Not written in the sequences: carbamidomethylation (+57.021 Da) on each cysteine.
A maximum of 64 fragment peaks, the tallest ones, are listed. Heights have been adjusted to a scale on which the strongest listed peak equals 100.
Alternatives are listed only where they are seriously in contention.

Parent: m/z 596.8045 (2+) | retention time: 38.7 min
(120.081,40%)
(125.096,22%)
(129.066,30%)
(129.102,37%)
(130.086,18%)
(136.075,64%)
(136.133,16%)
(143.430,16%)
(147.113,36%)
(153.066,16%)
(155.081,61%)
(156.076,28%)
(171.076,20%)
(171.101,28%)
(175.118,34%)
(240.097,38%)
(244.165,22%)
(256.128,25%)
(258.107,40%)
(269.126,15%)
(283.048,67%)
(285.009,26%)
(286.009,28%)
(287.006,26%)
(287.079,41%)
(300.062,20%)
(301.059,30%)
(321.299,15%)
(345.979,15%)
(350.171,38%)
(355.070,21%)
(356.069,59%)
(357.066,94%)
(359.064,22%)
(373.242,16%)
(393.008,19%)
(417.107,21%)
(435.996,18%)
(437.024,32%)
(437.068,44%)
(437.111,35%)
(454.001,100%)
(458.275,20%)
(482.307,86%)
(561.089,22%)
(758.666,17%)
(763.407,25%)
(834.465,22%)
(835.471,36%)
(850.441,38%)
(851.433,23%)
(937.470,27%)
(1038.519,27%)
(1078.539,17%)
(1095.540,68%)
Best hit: PGTSSGTFSPVR
How sure: 0.90
Competing matches: nothing close
PTMs: none; Molecular formula: C51H81N15O18; Monoisotopic mass: 1191.5884 Da; Error: +5.1 ppm; Intensity explained: 20%; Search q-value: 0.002; Species: Homo sapiens
Fragment annotation: 120.081: imm. F, 155.081: b2, 175.118: y1, 256.128: b3, 458.275: y4, 763.407: y7, 850.441: y8, 937.470: y9, 1038.519: y10, 1095.540: y11

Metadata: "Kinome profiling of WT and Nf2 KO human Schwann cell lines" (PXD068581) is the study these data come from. Sample: Homo sapiens. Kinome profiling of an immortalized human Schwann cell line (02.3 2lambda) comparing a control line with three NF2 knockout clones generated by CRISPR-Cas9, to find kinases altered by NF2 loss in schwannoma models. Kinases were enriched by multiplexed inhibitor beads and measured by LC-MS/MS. Digestion was done with trypsin. Spectra were acquired by HCD fragmentation; the instrument was Q Exactive HF.